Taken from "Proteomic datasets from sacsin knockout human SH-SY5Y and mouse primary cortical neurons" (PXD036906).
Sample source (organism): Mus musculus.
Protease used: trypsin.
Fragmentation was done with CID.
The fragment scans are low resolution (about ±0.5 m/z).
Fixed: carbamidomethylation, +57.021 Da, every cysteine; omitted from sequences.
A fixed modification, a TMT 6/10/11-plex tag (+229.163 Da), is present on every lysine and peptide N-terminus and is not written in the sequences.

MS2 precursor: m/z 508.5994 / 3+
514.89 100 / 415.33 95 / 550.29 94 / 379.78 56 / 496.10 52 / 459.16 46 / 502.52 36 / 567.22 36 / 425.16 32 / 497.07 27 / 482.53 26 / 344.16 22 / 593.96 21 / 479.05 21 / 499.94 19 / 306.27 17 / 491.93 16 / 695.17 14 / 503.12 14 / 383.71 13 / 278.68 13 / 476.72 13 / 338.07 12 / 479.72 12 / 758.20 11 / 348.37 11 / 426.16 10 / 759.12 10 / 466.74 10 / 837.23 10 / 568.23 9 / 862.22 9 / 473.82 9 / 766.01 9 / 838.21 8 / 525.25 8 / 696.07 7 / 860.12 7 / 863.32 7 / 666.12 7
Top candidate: TQPMAAQAASYR
Estimated confidence: 99%
Mods: only the fixed ones; Chemical formula: C62[13C]4H107N18[15N]O20S; Calculated mass: 1522.7765 Da; Share of listed intensity explained: 73%; Backbone bonds with an ion: 8 of 11; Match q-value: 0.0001; Source protein: RNA-binding protein 14 (Rbm14, Q8C2Q3); Position in protein: 263-274; Organism: Mus musculus
Peak labels:
338.07 y2
425.16 y3
496.10 y4
567.22 y5
695.17 y6
348.37 y6^2+
383.71 y7^2+
837.23 y8
459.16 b2
758.20 b5
379.78 b5^2+
415.33 b6^2+
514.89 b8^2+
550.29 b9^2+
593.96 b10^2+
666.12 b11-H2O^2+
479.05 b7^2+ or y4-NH3
502.52 precursor-H2O^3+
426.16 y3 isotope
568.23 y5 isotope
696.07 y6 isotope